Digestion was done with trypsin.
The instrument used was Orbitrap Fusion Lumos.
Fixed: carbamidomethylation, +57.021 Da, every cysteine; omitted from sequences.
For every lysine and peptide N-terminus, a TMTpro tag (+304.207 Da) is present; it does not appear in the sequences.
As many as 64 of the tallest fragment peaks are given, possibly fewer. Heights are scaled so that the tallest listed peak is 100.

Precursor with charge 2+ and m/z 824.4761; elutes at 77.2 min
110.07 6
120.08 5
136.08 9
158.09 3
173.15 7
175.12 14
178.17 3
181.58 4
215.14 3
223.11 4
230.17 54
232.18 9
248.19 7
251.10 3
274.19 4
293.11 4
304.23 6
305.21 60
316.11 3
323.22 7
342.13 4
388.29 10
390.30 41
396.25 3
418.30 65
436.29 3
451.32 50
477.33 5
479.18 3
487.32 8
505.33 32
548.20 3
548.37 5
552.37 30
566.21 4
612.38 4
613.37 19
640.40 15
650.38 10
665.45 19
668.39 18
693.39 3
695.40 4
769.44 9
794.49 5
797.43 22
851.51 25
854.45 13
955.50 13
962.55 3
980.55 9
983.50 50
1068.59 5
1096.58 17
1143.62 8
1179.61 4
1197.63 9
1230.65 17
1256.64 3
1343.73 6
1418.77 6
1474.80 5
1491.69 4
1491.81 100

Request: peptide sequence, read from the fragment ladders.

Precursor record: m/z 824.4761 | charge 2+ | neutral mass 1646.938 Da.

The y series is read from the C-terminus and starts from water plus a proton (19.018):
y1 451.32: +432.30 = K(+304.21)
y2 552.37: +101.05 = T
y3 665.45: +113.08 = L/I
y4 794.49: +129.04 = E
y5 851.51: +57.02 = G
y6 980.55: +129.04 = E
y7 1143.62: +163.07 = Y
y8 1230.65: +87.03 = S
From the final y ion to the whole peptide (MH+): 417.29 = L/I with the terminal +304.21

b ions: N-terminus first, starting mass one proton (1.007):
b1 418.30: +417.29 = L/I with the terminal +304.21
b2 505.33: +87.03 = S
b3 668.39: +163.06 = Y
b4 797.43: +129.04 = E
b5 854.45: +57.02 = G
b6 983.50: +129.05 = E
b7 1096.58: +113.08 = L/I
b8 1197.63: +101.05 = T
MH+ less water exceeds the last b ion by 432.30, corresponding to K(+304.21)

Peptide match LSYEGELTK; calc. mass 1646.938 Da. The mass differences alone cannot distinguish L from I.

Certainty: 99%
Ions assigned: {"y(1)": 451.32, "y(2)": 552.37, "y(3)": 665.45, "y(4)": 794.49, "y(5)": 851.51, "y(6)": 980.55, "y(7)": 1143.62, "y(8)": 1230.65, "b(1)": 418.30, "b(2)": 505.33, "b(3)": 668.39, "b(4)": 797.43, "b(5)": 854.45, "b(6)": 983.50, "b(7)": 1096.58, "b(8)": 1197.63, "y(6)-H2O": 962.55, "b(2)-H2O": 487.32, "b(3)-H2O": 650.38, "b(8)-H2O": 1179.61, "a(1)": 390.30, "a(2)": 477.33, "a(3)": 640.40, "a(4)": 769.44, "a(6)": 955.50, "a(7)": 1068.59, "internal LT": 215.14, "internal SY-CO": 223.11, "internal SY": 251.10, "internal YE": 293.11, "internal EGE": 316.11, "internal YEGE": 479.18, "imm. Y": 136.08, "tag ion": 305.21}